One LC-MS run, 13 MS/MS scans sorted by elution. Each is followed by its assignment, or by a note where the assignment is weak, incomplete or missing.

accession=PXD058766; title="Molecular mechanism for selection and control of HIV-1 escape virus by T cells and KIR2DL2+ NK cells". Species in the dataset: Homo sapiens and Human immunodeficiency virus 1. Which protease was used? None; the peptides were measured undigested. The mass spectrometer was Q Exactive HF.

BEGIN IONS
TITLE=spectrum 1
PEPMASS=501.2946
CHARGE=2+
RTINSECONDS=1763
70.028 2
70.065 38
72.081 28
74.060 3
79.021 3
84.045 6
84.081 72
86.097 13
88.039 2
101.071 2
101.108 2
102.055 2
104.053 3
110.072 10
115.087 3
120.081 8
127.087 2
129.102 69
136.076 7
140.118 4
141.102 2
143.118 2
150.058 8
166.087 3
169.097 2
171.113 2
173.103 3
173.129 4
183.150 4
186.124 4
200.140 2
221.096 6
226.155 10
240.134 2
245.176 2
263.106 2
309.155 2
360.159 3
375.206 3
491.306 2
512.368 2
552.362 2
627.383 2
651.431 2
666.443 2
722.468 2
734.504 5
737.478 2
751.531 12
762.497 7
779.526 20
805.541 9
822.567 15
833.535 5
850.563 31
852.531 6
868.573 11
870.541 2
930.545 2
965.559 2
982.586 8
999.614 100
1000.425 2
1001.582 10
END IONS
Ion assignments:
ion	m/z
P immonium	70.065
E-H2O immonium	84.045
K-NH3 immonium	84.081
L/I immonium	86.097
a(2)	101.071
K immonium	101.108
E immonium	102.055
M immonium	104.053
y(1)	150.058
b(3)-NH3	240.134
y(3)	375.206
b(6)	627.383
b(8)	852.531
y(8)	930.545
precursor	1001.582
First choice: AGKEKLPKM
ID confidence: 0.80

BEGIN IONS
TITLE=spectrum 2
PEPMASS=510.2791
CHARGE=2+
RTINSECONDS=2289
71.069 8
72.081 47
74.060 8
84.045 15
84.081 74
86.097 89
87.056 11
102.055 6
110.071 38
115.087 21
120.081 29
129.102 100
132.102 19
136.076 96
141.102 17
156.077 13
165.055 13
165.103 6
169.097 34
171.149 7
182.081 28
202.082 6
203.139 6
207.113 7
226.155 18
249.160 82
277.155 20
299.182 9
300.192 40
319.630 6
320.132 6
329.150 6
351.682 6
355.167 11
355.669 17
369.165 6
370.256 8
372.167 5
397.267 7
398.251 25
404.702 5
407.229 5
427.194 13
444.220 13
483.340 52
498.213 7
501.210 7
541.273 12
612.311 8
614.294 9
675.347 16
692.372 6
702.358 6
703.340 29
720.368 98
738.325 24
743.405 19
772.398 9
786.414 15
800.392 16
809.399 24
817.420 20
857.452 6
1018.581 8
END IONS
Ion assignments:
ion	m/z
K-NH3 immonium	84.081
L/I immonium	86.097
N immonium	87.056
y(1)	132.102
Y immonium	136.076
y(2)	203.139
a(2)	249.160
b(2)	277.155
y(3)	300.192
b(6)-H2O++	351.682
internal KNSN	444.220
a(6)	692.372
b(6)-H2O	702.358
b(6)-NH3	703.340
b(6)	720.368
y(7)	743.405
b(7)-NH3	800.392
b(7)	817.420
First choice: YIKNSNPAL
ID confidence: 0.99
Modified residues: none | Explained intensity: 46% | Cleavages seen: 4 of 8 | Protein: Chloride intracellular channel protein 1 (CLIC1, O00299)
Apparently also in the isolation window: YAHELPKY/2 at m/z 510.76, with y(1) 182.081, b(3) 372.167, y(3) 407.229, b(4) 501.210, b(5) 614.294, y(6) 786.414, y(7) 857.452

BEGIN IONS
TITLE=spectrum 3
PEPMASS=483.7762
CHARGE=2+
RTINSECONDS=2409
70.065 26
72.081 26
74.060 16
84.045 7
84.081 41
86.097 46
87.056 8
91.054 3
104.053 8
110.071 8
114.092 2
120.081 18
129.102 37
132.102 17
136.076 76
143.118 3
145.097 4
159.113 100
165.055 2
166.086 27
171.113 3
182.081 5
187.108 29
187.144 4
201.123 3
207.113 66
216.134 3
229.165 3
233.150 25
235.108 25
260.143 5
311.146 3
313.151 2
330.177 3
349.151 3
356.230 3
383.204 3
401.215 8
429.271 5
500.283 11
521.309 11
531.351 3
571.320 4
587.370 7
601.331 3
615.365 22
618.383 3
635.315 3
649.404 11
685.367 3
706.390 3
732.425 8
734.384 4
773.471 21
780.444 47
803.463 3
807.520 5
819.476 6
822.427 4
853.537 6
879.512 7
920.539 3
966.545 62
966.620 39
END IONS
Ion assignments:
ion	m/z
V immonium	72.081
K-NH3 immonium	84.081
L/I immonium	86.097
M immonium	104.053
F immonium	120.081
a(2)	159.113
y(1)	166.086
b(2)	187.108
internal KGGI	356.230
y(5)	521.309
y(6)	649.404
y(7)	780.444
y(8)	879.512
precursor	966.545
First choice: SVMKKGGIF
ID confidence: 0.99
Modified residues: none | Explained intensity: 45% | Cleavages seen: 5 of 8 | Protein: BCL2/adenovirus E1B 19 kDa protein-interacting protein 3 (BNIP3, Q12983)
Apparently also in the isolation window: YANSKAVTL/2 at m/z 483.77, with y(1) 132.102, y(2) 233.150, b(2) 235.108, b(3) 349.151, y(5) 531.351, y(6) 618.383, b(6) 635.315, y(7) 732.425, b(7) 734.384, y(8) 803.463

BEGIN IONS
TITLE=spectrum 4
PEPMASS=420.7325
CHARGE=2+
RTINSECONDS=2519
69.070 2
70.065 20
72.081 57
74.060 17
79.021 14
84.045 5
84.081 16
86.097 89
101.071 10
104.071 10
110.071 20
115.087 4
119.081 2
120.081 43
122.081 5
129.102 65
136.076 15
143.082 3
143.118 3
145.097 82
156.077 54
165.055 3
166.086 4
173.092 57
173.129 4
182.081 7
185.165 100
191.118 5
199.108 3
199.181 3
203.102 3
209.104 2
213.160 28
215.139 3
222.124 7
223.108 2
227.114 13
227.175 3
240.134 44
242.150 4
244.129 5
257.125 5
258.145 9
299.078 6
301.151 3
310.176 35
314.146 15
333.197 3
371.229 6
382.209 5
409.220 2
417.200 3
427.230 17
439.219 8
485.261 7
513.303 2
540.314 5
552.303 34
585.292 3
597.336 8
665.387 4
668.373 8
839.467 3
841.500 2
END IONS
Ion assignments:
ion	m/z
a(1)	74.060
L/I immonium	86.097
H immonium	110.071
a(2)	145.097
y(1)	156.077
b(2)	173.092
y(2)-H2O	209.104
y(2)	227.114
internal AGI	242.150
b(3)	244.129
b(4)	301.151
y(3)	314.146
internal GILS	371.229
y(4)-H2O	409.220
y(4)	427.230
y(5)	540.314
y(6)	597.336
y(7)	668.373
First choice: TAAGILSAH
ID confidence: 0.99
Modified residues: none | Explained intensity: 40% | Cleavages seen: 7 of 8 | Protein: Pyrroline-5-carboxylate reductase 2 (PYCR2, Q96C36)

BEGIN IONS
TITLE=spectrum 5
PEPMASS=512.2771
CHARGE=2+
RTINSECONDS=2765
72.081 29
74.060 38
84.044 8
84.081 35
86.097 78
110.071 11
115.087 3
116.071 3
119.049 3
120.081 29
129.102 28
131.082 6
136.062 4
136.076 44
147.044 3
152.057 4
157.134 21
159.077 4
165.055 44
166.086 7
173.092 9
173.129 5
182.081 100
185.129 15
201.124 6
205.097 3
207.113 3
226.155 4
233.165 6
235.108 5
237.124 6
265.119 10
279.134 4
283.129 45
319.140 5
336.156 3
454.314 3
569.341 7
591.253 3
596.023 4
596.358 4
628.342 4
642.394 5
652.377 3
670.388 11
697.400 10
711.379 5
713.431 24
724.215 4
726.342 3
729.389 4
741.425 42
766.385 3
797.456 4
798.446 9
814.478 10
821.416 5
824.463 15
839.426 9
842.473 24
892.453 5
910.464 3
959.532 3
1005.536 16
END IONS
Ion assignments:
ion	m/z
T immonium	74.060
L/I immonium	86.097
Y immonium	136.076
a(2)	157.134
internal TA	173.092
y(1)	182.081
b(2)	185.129
y(2)-H2O	265.119
y(2)	283.129
y(3)-H2O	336.156
b(4)	454.314
b(5)	569.341
a(6)	642.394
b(6)-H2O	652.377
b(6)	670.388
a(7)	713.431
y(6)	726.342
b(7)	741.425
a(8)	814.478
y(7)-H2O	821.416
b(8)-H2O	824.463
y(7)	839.426
b(8)	842.473
y(8)-H2O	892.453
y(8)	910.464
First choice: LAIRDTATY
ID confidence: 0.99
Modified residues: none | Explained intensity: 61% | Cleavages seen: 8 of 8 | Protein: Sodium/hydrogen exchanger 6 (SLC9A6, Q92581)

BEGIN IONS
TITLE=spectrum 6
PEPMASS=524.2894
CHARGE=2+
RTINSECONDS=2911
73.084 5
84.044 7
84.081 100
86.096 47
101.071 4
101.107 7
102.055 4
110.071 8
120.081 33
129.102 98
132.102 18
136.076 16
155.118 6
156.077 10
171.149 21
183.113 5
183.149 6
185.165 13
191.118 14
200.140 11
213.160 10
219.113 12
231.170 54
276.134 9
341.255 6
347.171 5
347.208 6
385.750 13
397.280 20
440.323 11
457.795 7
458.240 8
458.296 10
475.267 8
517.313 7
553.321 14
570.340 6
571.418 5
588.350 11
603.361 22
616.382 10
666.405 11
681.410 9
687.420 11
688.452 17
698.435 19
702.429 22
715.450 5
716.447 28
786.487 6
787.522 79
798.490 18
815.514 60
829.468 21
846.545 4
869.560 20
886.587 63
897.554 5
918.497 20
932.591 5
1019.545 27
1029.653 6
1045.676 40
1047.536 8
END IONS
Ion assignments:
ion	m/z
L/I immonium	86.096
H immonium	110.071
F immonium	120.081
Y immonium	136.076
y(1)	156.077
a(2)	191.118
b(2)	219.113
y(5)	553.321
y(6)	666.405
y(7)	829.468
First choice: FAYLGRLAH
ID confidence: 0.95
Modified residues: none | Explained intensity: 16% | Cleavages seen: 4 of 8 | Protein: Large ribosomal subunit protein uL13 (RPL13A, P40429)
Apparently also in the isolation window: KAFQKIVVL/2 at m/z 523.34, with y(1) 132.102, b(2) 200.140, y(2) 231.170, b(3) 347.208, b(4) 475.267, y(5) 571.418, b(5) 603.361, b(6) 716.447, b(7) 815.514, y(7) 846.545

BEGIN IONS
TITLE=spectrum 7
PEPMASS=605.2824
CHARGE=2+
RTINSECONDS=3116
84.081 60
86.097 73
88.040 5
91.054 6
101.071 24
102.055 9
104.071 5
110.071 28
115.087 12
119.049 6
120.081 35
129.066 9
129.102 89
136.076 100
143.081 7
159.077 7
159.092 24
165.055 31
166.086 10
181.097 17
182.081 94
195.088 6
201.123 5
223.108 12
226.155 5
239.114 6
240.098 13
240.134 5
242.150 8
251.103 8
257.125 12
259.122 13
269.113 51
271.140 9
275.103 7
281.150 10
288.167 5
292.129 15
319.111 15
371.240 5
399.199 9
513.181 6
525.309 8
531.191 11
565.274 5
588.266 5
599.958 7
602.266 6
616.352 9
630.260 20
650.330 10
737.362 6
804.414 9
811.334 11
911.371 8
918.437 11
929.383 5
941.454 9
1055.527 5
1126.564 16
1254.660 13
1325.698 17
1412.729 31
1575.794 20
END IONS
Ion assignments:
ion	m/z
K-NH3 immonium	84.081
Q immonium	101.071
Y immonium	136.076
W immonium	159.092
y(1)	182.081
y(2)-H2O	251.103
y(2)	269.113
b(2)-NH3	275.103
b(2)	292.129
y(7)	918.437
b(7)	941.454
First choice: YQKTYWASY
ID confidence: 0.90
Modified residues: none | Explained intensity: 36% | Cleavages seen: 3 of 8 | Protein: Putative phospholipase B-like 2 (PLBD2, Q8NHP8)

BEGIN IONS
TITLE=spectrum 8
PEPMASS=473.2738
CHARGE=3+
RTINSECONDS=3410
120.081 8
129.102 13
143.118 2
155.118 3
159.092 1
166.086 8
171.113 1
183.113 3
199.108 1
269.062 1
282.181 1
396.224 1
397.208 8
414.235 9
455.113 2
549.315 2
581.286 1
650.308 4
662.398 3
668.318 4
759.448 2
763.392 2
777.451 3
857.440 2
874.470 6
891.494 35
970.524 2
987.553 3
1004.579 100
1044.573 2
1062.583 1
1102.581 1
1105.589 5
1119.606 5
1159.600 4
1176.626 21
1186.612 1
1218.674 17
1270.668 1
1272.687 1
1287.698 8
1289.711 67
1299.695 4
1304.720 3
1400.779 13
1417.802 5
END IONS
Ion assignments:
ion	m/z
F immonium	120.081
internal AV-CO	143.118
W immonium	159.092
internal AV	171.113
b(2)-NH3	183.113
b(4)-NH3++	199.108
b(3)-NH3	282.181
b(4)-H2O	396.224
b(4)-NH3	397.208
b(4)	414.235
y(4)	549.315
y(5)	662.398
y(7)-NH3	987.553
y(7)	1004.579
y(8)-NH3	1102.581
y(8)	1119.606
y(9)	1218.674
y(10)-NH3	1272.687
y(10)	1289.711
precursor	1417.802
First choice: KAVDWRLFRNI
ID confidence: 0.99
Modified residues: none | Explained intensity: 61% | Cleavages seen: 6 of 10

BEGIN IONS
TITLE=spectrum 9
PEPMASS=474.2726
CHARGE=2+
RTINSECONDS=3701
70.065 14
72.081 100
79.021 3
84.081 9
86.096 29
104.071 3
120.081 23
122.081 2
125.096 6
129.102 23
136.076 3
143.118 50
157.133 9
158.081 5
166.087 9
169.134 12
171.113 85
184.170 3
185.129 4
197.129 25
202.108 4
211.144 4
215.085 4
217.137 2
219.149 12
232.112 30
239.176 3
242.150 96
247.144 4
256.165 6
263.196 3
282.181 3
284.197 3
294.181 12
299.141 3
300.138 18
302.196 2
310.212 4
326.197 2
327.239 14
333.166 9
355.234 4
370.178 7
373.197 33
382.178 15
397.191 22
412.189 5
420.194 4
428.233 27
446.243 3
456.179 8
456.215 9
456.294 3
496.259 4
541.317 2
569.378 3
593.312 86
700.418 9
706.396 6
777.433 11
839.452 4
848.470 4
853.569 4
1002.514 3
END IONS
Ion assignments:
ion	m/z
P immonium	70.065
V immonium	72.081
K-NH3 immonium	84.081
L/I immonium	86.096
F immonium	120.081
a(2)	143.118
internal AL-CO	157.133
y(1)	166.087
internal PV-CO	169.134
b(2)	171.113
internal AL	185.129
internal PV	197.129
internal LP	211.144
internal CK	232.112
b(3)	242.150
internal AAL	256.165
internal ALP	282.181
y(2)	294.181
internal PVC	300.138
internal LPV	310.212
a(4)	327.239
b(4)	355.234
y(3)	397.191
internal PVCK	428.233
y(4)	496.259
y(5)	593.312
y(6)	706.396
y(7)	777.433
y(8)	848.470
First choice: VAALPVCKF
ID confidence: 0.99
Modified residues: none | Explained intensity: 77% | Cleavages seen: 8 of 8 | Protein: Trafficking protein particle complex subunit 6A (TRAPPC6A, O75865)

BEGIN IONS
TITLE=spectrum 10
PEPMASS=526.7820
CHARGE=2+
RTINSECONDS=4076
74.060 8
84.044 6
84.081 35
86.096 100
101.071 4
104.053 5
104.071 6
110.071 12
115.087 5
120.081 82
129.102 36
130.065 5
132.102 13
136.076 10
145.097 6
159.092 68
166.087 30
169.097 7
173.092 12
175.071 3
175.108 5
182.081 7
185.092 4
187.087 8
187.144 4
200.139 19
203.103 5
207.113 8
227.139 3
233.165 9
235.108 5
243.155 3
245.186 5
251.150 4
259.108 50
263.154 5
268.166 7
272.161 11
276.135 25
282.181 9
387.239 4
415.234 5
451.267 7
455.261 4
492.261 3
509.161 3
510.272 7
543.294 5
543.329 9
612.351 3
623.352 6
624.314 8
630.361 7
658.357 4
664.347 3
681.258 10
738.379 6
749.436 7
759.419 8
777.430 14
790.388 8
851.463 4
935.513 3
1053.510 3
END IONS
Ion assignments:
ion	m/z
K-NH3 immonium	84.081
L/I immonium	86.096
F immonium	120.081
W immonium	159.092
a(2)	207.113
b(2)	235.108
internal PGI	268.166
y(2)	276.135
internal FPGI	415.234
b(4)-H2O	492.261
b(4)	510.272
y(5)	543.294
b(6)	664.347
a(7)	749.436
b(7)-H2O	759.419
b(7)	777.430
First choice: FSKFPGIWA
ID confidence: 0.95
Modified residues: none | Explained intensity: 48% | Cleavages seen: 4 of 8 | Protein: Acetoacetyl-CoA synthetase (AACS, Q86V21)

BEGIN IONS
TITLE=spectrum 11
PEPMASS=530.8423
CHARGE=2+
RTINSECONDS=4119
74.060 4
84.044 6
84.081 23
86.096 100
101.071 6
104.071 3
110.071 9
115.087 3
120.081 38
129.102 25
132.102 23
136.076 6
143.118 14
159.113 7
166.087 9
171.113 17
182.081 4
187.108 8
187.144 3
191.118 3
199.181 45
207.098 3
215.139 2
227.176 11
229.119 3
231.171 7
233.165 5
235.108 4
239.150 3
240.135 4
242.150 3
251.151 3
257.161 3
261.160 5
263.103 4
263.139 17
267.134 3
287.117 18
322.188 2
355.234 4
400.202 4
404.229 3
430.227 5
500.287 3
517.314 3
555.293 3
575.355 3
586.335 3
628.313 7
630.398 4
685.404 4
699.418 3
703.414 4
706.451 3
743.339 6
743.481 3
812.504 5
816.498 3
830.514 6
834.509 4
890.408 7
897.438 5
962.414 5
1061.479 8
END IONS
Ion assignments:
ion	m/z
Q-NH3 immonium	84.044
K-NH3 immonium	84.081
L/I immonium	86.096
Q immonium	101.071
F immonium	120.081
y(1)	132.102
internal SV-CO	159.113
internal SV	187.108
a(2)	199.181
b(2)	227.176
y(2)	231.171
b(4)-H2O++	233.165
internal IQ	242.150
internal QK	257.161
internal FI	261.160
b(3)	355.234
internal QKF	404.229
internal IQKF	517.314
b(5)	630.398
y(6)	706.451
b(6)	743.481
b(7)-H2O	812.504
y(7)-H2O	816.498
b(7)	830.514
y(7)	834.509
First choice: LIQKFISVL
ID confidence: 0.99
Modified residues: none | Explained intensity: 59% | Cleavages seen: 6 of 8 | Protein: RNA helicase aquarius (AQR, O60306)

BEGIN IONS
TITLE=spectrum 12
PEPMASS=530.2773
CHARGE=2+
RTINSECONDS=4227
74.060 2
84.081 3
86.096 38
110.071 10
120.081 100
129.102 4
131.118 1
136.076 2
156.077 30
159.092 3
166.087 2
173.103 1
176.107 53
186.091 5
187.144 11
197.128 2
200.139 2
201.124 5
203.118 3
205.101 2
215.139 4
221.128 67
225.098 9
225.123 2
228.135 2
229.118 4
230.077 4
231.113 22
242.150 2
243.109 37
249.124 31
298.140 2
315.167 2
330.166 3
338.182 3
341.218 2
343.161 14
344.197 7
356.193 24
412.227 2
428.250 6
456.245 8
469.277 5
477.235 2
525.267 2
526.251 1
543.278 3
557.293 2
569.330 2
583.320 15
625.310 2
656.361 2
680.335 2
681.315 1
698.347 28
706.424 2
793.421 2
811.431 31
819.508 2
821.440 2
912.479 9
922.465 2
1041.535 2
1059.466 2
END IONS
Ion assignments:
ion	m/z
T immonium	74.060
L/I immonium	86.096
H immonium	110.071
F immonium	120.081
y(1)	156.077
internal TL-CO	187.144
internal TL-H2O	197.128
internal NI-CO	200.139
internal LS	201.124
internal TL	215.139
a(2)	221.128
y(2)-H2O	225.098
internal NI	228.135
internal LD	229.118
internal DN	230.077
b(2)-H2O	231.113
y(2)	243.109
b(2)	249.124
internal TLD	330.166
y(3)-H2O	338.182
internal NIL	341.218
internal LDN	343.161
b(3)-H2O	344.197
y(3)	356.193
internal NILS	428.250
internal LDNI	456.245
y(4)	469.277
b(4)	477.235
y(5)	583.320
y(6)-H2O	680.335
y(6)-NH3	681.315
y(6)	698.347
y(7)-H2O	793.421
y(7)	811.431
y(8)	912.479
First choice: FTLDNILSH
ID confidence: 0.99
Modified residues: none | Explained intensity: 82% | Cleavages seen: 8 of 8 | Protein: DNA repair protein RAD51 homolog 3 (RAD51C, O43502)

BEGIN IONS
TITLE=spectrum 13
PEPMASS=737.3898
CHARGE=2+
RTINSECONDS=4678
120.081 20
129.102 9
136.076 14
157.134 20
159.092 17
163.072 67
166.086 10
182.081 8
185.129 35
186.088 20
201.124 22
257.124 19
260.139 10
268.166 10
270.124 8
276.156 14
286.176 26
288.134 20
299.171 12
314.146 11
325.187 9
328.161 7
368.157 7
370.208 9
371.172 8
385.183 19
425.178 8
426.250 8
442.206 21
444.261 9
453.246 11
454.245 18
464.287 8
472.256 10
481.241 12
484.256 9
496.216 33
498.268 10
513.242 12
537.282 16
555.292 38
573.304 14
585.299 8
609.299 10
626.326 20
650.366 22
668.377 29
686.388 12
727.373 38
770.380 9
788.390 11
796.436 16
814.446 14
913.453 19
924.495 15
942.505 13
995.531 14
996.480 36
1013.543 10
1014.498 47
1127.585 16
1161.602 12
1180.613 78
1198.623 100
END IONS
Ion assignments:
ion	m/z
a(2)	157.134
W immonium	159.092
y(2)	163.072
b(2)	185.129
internal QG	186.088
internal LS	201.124
internal QGA	257.124
internal TW-CO	260.139
b(3)-H2O	268.166
internal TW-H2O	270.124
y(3)	276.156
b(3)	286.176
internal TW	288.134
internal IQG	299.171
internal GAAN	314.146
internal QGAA	328.161
internal IQGA	370.208
a(4)	444.261
b(4)-H2O	454.245
b(4)	472.256
b(5)-H2O	555.292
b(5)	573.304
y(7)-H2O	585.299
b(6)-H2O	668.377
b(6)	686.388
y(9)-H2O	770.380
y(9)	788.390
b(7)-H2O	796.436
b(7)	814.446
b(9)-H2O	924.495
b(9)	942.505
b(10)-H2O	995.531
b(10)	1013.543
b(11)	1127.585
b(12)-H2O	1180.613
b(12)	1198.623
First choice: LATWTIQGAANALSG
ID confidence: 0.99
Modified residues: none | Explained intensity: 62% | Cleavages seen: 11 of 14 | Protein: Transferrin receptor protein 1 (TFRC, P02786)